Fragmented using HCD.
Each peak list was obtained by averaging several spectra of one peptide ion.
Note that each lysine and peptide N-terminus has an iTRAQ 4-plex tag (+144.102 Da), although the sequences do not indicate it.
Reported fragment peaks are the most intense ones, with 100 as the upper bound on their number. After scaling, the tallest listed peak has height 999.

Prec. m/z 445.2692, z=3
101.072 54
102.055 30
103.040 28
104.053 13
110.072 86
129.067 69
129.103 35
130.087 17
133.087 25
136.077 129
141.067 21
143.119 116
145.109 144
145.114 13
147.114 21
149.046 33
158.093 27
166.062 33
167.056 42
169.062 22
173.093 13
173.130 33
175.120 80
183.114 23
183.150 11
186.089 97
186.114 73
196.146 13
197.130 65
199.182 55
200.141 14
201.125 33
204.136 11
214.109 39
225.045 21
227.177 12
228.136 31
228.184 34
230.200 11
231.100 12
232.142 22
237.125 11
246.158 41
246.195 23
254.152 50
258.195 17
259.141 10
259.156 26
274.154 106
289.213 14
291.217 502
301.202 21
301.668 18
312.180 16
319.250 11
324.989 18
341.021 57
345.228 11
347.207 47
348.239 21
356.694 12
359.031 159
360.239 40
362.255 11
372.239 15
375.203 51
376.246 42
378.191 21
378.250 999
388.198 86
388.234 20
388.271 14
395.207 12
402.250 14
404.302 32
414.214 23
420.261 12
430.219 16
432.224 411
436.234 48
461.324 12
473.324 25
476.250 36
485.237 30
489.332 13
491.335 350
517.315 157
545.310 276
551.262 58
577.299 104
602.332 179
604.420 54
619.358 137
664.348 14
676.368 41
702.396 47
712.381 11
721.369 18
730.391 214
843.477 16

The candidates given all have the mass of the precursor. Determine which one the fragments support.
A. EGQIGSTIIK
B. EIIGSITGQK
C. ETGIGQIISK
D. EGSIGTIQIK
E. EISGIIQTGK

The peptide is ETGIGQIISK (C). b and y ions matched to peaks: 3 for A, 2 for B, 11 for C, 4 for D and 4 for E.

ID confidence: secure
Fragment matches:
291.217 → y1
378.250 → y2
491.335 → y3
604.420 → y4
274.154 → b1
375.203 → b2
432.224 → b3
545.310 → b4
602.332 → b5
730.391 → b6
843.477 → b7
360.239 → y2-H2O
473.324 → y3-H2O
414.214 → b3-H2O
712.381 → b6-H2O
246.158 → a1
347.207 → a2
517.315 → a4
702.396 → a6
158.093 → int. GQ-CO
173.130 → int. IS-CO
183.114 → int. IS-H2O
186.089 → int. GQ
199.182 → int. II-CO
201.125 → int. IS
227.177 → int. II
228.136 → int. GIG
101.072 → immonium Q
102.055 → immonium E
145.109 → intact tag